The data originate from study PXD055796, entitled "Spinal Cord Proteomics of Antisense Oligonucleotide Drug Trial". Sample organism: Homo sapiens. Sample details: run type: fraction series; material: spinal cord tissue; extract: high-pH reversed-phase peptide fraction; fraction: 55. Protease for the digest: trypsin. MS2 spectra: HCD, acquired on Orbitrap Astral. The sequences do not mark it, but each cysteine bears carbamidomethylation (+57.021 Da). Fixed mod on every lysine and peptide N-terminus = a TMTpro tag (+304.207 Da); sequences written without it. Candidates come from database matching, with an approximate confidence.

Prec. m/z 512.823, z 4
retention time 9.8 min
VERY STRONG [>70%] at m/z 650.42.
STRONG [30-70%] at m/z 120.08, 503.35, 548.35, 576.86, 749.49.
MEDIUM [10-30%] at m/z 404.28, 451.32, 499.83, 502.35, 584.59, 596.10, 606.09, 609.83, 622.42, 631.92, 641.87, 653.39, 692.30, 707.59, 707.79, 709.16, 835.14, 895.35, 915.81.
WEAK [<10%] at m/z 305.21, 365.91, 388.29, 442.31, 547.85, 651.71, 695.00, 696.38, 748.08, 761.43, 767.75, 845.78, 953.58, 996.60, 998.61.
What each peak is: y1 451.32, y2²⁺ 442.31, y3²⁺ 499.83, y4²⁺ 548.35, y4³⁺ 365.91, y5²⁺ 576.86, b1 404.28, b2 503.35, b3 650.42, b4 749.49, b6 953.58, a3 622.42, F immonium 120.08, whole tag 305.21
Sequences that fit:
1. VVFVFGPDKK, confident, 99%
Modified residues: only the fixed ones
Formula: C80[13C]21H161N15[15N]6O22
Calculated monoisotopic mass: 2047.2652 Da
Matched intensity: 56%
Organism: Homo sapiens
Neutral mass: 2047.263 Da
Stretches of unproven order: none